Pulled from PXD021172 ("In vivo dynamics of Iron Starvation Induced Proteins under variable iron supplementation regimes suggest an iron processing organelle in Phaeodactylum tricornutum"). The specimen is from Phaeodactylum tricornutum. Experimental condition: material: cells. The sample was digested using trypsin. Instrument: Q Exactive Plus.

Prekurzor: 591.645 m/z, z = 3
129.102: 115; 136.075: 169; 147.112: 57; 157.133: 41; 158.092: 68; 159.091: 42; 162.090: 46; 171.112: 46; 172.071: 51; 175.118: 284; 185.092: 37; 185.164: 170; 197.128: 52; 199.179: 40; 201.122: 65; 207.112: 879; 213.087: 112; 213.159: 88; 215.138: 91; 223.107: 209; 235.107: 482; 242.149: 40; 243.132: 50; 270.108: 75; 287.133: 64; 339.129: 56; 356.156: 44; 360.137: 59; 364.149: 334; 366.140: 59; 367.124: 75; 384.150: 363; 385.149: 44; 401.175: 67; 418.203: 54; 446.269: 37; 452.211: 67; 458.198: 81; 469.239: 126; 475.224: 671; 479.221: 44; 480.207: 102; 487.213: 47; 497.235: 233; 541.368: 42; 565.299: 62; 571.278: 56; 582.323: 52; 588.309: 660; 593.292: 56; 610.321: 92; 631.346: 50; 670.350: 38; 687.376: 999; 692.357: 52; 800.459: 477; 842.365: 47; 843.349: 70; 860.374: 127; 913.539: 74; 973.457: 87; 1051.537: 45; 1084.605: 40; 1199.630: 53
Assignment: SFELPDGNIIVIGNER (prob. 0.99)
Modifications: none | Formula: C78H125N21O26 | Explained intensity: 78% | Neutral mass: 1771.913 Da
Annotation:
129.102: 115 (unknown); 136.075: 169 (unknown); 147.112: 57 (unknown); 157.133: 41 (unknown); 158.092: 68 (y1-NH3); 159.091: 42 (unknown); 162.090: 46 (unknown); 171.112: 46 (internal-IG); 172.071: 51 (internal-GN); 175.118: 284 (y1); 185.092: 37 (internal-PD-CO); 185.164: 170 (internal-IV-CO); 197.128: 52 (unknown); 199.179: 40 (unknown); 201.122: 65 (unknown); 207.112: 879 (a2); 213.087: 112 (internal-PD); 213.159: 88 (internal-IV); 215.138: 91 (internal-EL-CO); 223.107: 209 (unknown); 235.107: 482 (b2); 242.149: 40 (unknown); 243.132: 50 (internal-EL); 270.108: 75 (internal-PDG); 287.133: 64 (y2-NH3); 339.129: 56 (unknown); 356.156: 44 (unknown); 360.137: 59 (unknown); 364.149: 334 (b3); 366.140: 59 (unknown); 367.124: 75 (unknown); 384.150: 363 (internal-PDGN); 385.149: 44 (unknown); 401.175: 67 (y3-NH3); 418.203: 54 (y3); 446.269: 37 (unknown); 452.211: 67 (unknown); 458.198: 81 (y4-NH3); 469.239: 126 (unknown); 475.224: 671 (y4); 479.221: 44 (unknown); 480.207: 102 (unknown); 487.213: 47 (unknown); 497.235: 233 (internal-PDGNI); 541.368: 42 (unknown); 565.299: 62 (unknown); 571.278: 56 (y5-NH3); 582.323: 52 (unknown); 588.309: 660 (y5); 593.292: 56 (unknown); 610.321: 92 (internal-PDGNII); 631.346: 50 (unknown); 670.350: 38 (y6-NH3); 687.376: 999 (y6); 692.357: 52 (unknown); 800.459: 477 (y7); 842.365: 47 (b8-H2O); 843.349: 70 (b8-NH3); 860.374: 127 (b8); 913.539: 74 (y8); 973.457: 87 (b9); 1051.537: 45 (unknown); 1084.605: 40 (y10); 1199.630: 53 (y11)